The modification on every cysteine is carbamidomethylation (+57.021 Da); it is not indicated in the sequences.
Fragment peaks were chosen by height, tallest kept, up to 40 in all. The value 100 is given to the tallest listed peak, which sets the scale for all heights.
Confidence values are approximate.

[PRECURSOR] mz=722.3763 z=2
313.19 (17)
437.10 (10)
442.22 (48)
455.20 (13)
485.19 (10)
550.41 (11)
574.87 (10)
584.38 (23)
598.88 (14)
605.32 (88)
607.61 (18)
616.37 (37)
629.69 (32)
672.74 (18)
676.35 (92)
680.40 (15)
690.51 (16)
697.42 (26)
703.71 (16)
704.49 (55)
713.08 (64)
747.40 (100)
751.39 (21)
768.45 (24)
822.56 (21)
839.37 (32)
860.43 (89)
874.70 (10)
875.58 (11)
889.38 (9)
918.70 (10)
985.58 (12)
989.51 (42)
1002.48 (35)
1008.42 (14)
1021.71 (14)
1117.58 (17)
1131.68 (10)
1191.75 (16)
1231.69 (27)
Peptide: VINQELAAYEQR[Label:13C(6)15N(4)]
Est. probability: 0.99
Other possibilities: n/a
Precursor mass error: -0.9 ppm
Protein match: GTPase Obg (obg, A6QHI6)
Position in protein: 260-271
Measured neutral mass: 1442.738 Da
Order not fixed by the main ion series: V1-I2, Q11-R12
What each peak is:
y2	313.19
y3	442.22
b4	455.20
y9-18^2	550.41
b5	584.38
y4	605.32
y10^2	616.37
y5	676.35
b6-17	680.40
b6	697.42
p-18^2	713.08
y6	747.40
b7-17	751.39
b7	768.45
b8	839.37
y7	860.43
b9-17	985.58
y8	989.51
b9	1002.48
y9	1117.58
b10	1131.68
y10	1231.69

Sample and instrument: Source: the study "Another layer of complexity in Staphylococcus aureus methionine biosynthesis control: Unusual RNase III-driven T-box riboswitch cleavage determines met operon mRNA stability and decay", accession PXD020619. This sample is of Staphylococcus aureus subsp. aureus str. Newman origin. The sample: strain: Newman; material: cells; medium: chemically defined medium without methionine; treatment: methionine addition after methionine deprivation; dose: 10 mM methionine. Enzymatic digestion was performed using trypsin. Low-resolution MS/MS; allow 0.5 m/z on fragment masses.